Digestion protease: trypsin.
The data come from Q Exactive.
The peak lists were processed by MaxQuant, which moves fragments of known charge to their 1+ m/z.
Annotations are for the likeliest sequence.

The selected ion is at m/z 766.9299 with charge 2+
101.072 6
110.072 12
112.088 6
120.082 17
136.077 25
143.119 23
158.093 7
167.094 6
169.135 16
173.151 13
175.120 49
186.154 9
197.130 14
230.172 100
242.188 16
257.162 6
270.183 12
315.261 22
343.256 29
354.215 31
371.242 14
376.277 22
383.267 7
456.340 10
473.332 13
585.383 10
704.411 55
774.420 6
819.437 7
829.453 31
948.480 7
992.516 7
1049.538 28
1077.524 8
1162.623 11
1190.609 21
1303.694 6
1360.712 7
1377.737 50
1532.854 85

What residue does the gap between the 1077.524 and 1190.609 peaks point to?
With a residue mass of 113.084, leucine or isoleucine (L/I) matches the gap of 113.085.

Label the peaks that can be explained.
175.120 is y1 | 371.242 is y3 | 704.411 is y6 | 819.437 is y7 | 948.480 is y8 | 1077.524 is y9 | 1190.609 is y10 | 343.256 is b1 | 456.340 is b2 | 585.383 is b3 | 829.453 is b5 | 992.516 is b6 | 1049.538 is b7 | 1162.623 is b8 | 158.093 is y1-NH3 | 257.162 is y2-NH3 | 354.215 is y3-NH3 | 315.261 is a1 | 1532.854 is precursor | 169.135 is PV-CO internal | 197.130 is PV internal | 112.088 is imm. R-NH3 | 136.077 is imm. Y | 230.172 is whole tag

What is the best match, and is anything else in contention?
(+229.16)-ILEEDYGIPVR
Match probability: 99%

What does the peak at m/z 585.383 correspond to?
That peak, m/z 585.383, is b3: the first 3 residues (ILE), charge 1+.

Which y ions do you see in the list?
y1, y3, y6, y7, y8, y9 and y10.